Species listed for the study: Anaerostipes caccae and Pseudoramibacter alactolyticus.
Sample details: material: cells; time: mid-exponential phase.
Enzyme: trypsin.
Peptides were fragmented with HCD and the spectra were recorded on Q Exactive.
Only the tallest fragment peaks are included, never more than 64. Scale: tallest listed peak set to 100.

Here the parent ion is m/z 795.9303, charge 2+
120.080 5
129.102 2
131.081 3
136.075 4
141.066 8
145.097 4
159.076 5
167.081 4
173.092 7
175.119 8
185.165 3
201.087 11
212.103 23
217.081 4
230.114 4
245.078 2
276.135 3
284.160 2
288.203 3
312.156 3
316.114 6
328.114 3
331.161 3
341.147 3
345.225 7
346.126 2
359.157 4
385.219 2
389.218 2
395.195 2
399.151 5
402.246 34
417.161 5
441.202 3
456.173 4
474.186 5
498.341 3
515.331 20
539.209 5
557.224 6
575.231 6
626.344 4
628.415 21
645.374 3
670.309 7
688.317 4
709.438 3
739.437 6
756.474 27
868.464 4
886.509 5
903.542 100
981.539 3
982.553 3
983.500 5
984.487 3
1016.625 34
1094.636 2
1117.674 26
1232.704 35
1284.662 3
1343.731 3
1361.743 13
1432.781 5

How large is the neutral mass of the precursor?
With 1.00728 as the proton mass, (m/z − 1.00728) × 2 = 1589.846 Da.

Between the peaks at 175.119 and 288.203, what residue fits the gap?
The gap amounts to 113.084; the matching residue is leucine or isoleucine (L/I) at residue mass 113.084.

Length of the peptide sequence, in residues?
The peptide is 15 residues long.

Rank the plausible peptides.
GTAEDTIFQLLGGLR
Match confidence: almost certain, 99%
Other contenders: none

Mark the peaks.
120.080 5 Imm-F
129.102 2 unassigned
131.081 3 a2+
136.075 4 unassigned
141.066 8 b2-H2O+
145.097 4 int(TA-CO)
159.076 5 b2+
167.081 4 unassigned
173.092 7 int(TA)
175.119 8 y1+
185.165 3 unassigned
201.087 11 int(AE)
212.103 23 b3-H2O+
217.081 4 int(DT)
230.114 4 b3+
245.078 2 int(ED)
276.135 3 int(FQ)
284.160 2 unassigned
288.203 3 y2+
312.156 3 unassigned
316.114 6 int(AED)
328.114 3 int(EDT-H2O)
331.161 3 a4+
341.147 3 b4-H2O+
345.225 7 y3+
346.126 2 int(EDT)
359.157 4 b4+
385.219 2 y4-NH3+
389.218 2 int(IFQ)
395.195 2 unassigned
399.151 5 unassigned
402.246 34 y4+
417.161 5 int(TAED)
441.202 3 unassigned
456.173 4 b5-H2O+
474.186 5 b5+
498.341 3 unassigned
515.331 20 y5+
539.209 5 unassigned
557.224 6 b6-H2O+
575.231 6 b6+
626.344 4 unassigned
628.415 21 y6+
645.374 3 unassigned
670.309 7 b7-H2O+
688.317 4 b7+
709.438 3 unassigned
739.437 6 unassigned
756.474 27 y7+
868.464 4 unassigned
886.509 5 y8-NH3+
903.542 100 y8+
981.539 3 unassigned
982.553 3 unassigned
983.500 5 unassigned
984.487 3 unassigned
1016.625 34 y9+
1094.636 2 unassigned
1117.674 26 y10+
1232.704 35 y11+
1284.662 3 unassigned
1343.731 3 y12-H2O+
1361.743 13 y12+
1432.781 5 y13+

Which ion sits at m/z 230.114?
You are looking at b3+ at m/z 230.114, which corresponds to the first 3 residues (GTA), charge 1+.

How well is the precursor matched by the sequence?
The expected m/z is 795.9279, making the error +3.0 ppm.

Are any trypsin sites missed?
No missed sites.